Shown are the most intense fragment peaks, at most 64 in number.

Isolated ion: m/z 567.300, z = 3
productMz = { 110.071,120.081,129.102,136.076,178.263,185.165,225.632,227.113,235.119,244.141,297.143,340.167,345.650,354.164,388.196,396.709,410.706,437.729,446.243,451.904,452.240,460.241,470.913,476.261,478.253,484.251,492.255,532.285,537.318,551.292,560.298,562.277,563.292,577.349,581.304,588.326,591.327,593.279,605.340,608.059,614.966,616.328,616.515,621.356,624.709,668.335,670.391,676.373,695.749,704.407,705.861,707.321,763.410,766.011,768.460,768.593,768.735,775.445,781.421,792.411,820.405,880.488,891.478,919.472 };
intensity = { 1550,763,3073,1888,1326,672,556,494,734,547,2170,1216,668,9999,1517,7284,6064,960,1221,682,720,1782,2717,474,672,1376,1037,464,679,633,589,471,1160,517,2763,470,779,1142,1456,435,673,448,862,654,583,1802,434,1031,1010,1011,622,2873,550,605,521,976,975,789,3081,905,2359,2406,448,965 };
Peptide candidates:
- SRPHDNIVISPHGIAS [high, 99%]
Modified residues: none; Formula: C73H118N24O23; From protein: Glia-derived nexin (SERPINE2, P07093); Residues: 45-60; Organism: Homo sapiens; Order taken from the database: S1-R2, P3-H4, H12-G13, I14-S16
Peaks accounted for: 110.07 imm. H | 227.11 b2-17 | 235.12 int(PH) | 244.14 b2 | 297.14 b5^2 | 345.65 b6-17^2 | 354.16 b6^2 | 410.71 b7^2 | 460.24 b8^2 | 476.26 int(PHGIA) | 478.25 b4 | 484.25 y5 | 551.29 b10-18^2 | 560.30 b10^2 | 563.29 y6-18 | 581.30 y6 | 593.28 b5 | 668.34 y7 | 705.86 b13^2 | 707.32 b6 | 763.41 y8-18 | 781.42 y8 | 792.41 a7 | 820.41 b7 | 880.49 y9 | 891.48 a8 | 919.47 b8

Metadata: The sample is from Homo sapiens. Enzyme: none (no digestion step). The spectra come from Orbitrap Fusion Lumos, and fragmentation was by HCD.